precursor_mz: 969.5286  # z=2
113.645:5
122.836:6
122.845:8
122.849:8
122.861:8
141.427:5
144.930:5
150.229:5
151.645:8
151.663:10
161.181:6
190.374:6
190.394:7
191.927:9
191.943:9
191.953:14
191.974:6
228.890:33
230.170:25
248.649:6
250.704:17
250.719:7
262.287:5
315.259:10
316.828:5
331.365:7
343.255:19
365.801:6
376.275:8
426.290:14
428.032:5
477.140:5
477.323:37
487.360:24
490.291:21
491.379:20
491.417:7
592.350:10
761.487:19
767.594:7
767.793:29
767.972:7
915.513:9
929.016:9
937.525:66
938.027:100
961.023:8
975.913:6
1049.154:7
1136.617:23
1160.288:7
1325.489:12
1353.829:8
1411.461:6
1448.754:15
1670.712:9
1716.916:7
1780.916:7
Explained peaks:
y1 +K[+229.1629] 376.275
y2 +T 477.323
y3 +D 592.350
y8 1136.617
y11 +PNT 1448.754
b1 +[+229.1629]-L 343.255
b2 +M[+15.9949] 490.291
b2-CH4SO 426.290
a1 315.259
precursor-CH4SO++ 937.525
tag ion 230.170
precursor-CH4SO++ M+1 938.027
Putative peptide: [+229.1629]-LM[+15.9949]PNTPQTAFDTK[+229.1629]
Posterior probability: 99%
Modified residues: a TMT 6/10/11-plex tag on the N-terminus, oxidation on M2 and a TMT 6/10/11-plex tag on K13
Elemental formula: C80[13C]8H142N18[15N]2O26S
Calculated mass: 1937.0334 Da
Mass error: +4.8 ppm
Matched intensity: 45%
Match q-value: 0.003
Neutral mass: 1937.043 Da
Order taken from the database: P3-T5, P6-F10

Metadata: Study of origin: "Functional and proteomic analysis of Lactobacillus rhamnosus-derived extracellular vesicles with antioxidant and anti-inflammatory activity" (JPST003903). Material from Lacticaseibacillus rhamnosus was analysed. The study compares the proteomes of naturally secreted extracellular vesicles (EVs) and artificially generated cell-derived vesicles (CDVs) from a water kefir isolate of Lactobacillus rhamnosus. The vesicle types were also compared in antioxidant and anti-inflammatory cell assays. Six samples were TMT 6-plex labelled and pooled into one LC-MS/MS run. Experimental condition: strain: BS-Pro-8 (KCTC 15876BP); material: bacterial vesicles (extracellular vesicles and cell-derived vesicles, pooled); method: TMT 6-plex, nano-LC C18, Orbitrap Exploris 480; tmt channels: extracellular vesicles and cell-derived vesicles. enzyme=trypsin. MS/MS fragmentation: HCD.